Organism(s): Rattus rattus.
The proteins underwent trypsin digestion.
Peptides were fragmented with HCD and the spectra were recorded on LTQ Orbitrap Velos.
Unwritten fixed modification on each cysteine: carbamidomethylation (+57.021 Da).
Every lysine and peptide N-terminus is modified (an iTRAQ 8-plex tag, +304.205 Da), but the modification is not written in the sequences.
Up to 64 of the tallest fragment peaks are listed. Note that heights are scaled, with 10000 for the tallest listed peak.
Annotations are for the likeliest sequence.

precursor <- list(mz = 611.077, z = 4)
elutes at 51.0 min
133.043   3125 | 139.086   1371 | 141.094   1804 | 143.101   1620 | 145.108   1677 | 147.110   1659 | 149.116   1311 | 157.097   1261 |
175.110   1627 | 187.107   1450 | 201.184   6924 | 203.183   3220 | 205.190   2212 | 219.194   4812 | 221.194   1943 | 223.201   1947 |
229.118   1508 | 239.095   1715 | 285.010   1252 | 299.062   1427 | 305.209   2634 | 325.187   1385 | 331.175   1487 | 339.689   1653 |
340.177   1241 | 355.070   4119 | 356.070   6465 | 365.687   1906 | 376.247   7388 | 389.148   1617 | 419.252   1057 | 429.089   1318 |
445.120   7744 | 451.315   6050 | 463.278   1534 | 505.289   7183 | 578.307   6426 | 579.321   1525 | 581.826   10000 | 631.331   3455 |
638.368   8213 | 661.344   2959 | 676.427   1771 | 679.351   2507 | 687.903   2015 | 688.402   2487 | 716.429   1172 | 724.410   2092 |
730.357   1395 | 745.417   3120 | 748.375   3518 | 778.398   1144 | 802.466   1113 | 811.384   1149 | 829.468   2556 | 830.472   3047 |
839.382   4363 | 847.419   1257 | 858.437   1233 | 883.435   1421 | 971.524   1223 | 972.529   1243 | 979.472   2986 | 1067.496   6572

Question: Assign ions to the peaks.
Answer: y1 +K (451.315); y4 +PGA (676.427); y9²⁺ (581.826); y10²⁺ +I (638.368); y11²⁺ +V (687.903); y12²⁺ +D (745.417); b1 +A (376.247); b2 +S (463.278); b3 +D (578.307); b4 +T (679.351); b5 +C (839.382); b7 +LD (1067.496); b14²⁺ (883.435); b4-H2O (661.344); a5 (811.384); int. CLD (389.148); C(cam) immonium (133.043); intact tag (305.209); y11²⁺+i (688.402)

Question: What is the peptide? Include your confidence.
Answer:
  ASDTCLDVIGGRDTPGAK	0.99